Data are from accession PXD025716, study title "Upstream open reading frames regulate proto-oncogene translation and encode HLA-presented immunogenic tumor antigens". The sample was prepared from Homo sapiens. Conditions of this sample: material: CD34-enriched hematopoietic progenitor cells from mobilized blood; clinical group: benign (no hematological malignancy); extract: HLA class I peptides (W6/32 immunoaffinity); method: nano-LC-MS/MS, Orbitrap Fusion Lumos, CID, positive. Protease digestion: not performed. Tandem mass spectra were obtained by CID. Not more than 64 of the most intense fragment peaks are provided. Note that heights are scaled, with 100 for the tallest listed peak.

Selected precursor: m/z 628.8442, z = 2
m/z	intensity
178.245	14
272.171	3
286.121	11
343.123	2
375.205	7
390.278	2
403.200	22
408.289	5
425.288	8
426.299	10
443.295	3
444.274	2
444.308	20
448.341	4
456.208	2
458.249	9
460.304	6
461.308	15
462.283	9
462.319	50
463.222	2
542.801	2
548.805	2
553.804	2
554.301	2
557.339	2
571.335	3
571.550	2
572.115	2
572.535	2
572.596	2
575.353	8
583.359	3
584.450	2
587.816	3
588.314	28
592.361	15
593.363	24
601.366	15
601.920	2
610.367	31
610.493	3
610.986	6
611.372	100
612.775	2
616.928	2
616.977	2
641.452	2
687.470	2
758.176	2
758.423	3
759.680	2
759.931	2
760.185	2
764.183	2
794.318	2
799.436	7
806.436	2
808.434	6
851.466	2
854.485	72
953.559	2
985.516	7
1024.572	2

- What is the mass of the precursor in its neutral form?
  1255.674 Da, which is the difference m/z − 1.00728 multiplied by 2.

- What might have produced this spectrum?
  1. ATMVPSVLWPR | confident

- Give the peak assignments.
  854.485 is y7 | 403.200 is b4 | 286.121 is b3-H2O | 458.249 is y3 | 375.205 is a4 | 799.436 is b8 | 985.516 is b9 | 571.335 is y4 | 272.171 is y2 | 953.559 is y8 | 542.801 is y9++

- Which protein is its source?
  Intercellular adhesion molecule 3 (ICAM3, P32942), residues 2 to 12.

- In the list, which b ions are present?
  b4, b8 and b9.